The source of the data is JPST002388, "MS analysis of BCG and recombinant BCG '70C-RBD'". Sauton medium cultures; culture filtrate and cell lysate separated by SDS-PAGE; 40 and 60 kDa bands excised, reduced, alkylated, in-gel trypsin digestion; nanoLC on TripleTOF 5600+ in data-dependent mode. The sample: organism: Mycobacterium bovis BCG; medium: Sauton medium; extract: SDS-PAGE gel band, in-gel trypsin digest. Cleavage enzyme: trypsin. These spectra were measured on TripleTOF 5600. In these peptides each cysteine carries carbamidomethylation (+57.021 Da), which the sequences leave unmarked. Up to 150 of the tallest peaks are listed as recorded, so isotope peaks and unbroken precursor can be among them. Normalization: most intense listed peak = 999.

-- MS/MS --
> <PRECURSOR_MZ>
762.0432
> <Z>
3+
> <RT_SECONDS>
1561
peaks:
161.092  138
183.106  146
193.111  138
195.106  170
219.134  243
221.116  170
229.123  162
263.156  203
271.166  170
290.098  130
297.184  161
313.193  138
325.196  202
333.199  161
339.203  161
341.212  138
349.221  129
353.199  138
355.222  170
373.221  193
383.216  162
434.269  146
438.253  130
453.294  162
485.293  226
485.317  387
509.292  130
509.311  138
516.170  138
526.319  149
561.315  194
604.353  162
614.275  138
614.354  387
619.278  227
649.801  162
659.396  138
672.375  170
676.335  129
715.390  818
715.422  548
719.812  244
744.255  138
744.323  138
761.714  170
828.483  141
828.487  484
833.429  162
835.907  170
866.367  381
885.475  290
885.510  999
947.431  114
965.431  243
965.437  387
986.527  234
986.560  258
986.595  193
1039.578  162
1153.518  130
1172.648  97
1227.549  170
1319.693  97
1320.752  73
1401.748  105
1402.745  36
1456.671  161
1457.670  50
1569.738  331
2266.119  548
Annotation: {"485.317": "y5", "614.354": "y6 +E", "715.390": "y7 +T", "828.483": "y8 +I", "885.510": "y9 +G", "986.560": "y10 +T", "1172.648": "y12 +DA", "1319.693": "y13 +F", "866.367": "b8", "965.437": "b9 +V", "1227.549": "b11 +FD", "1456.671": "b14 +ATG", "1569.738": "b15 +I", "434.269": "y9-H2O 2+", "1039.578": "y11-H2O", "1401.748": "y14-NH3", "947.431": "b9-H2O", "339.203": "internal-PAGL", "1402.745": "y14-NH3 M+1", "1457.670": "b14 M+1"}
Sequences that fit: {"W(+31.99)ADSFGGLVFDATGITEPAGLK": "35%"}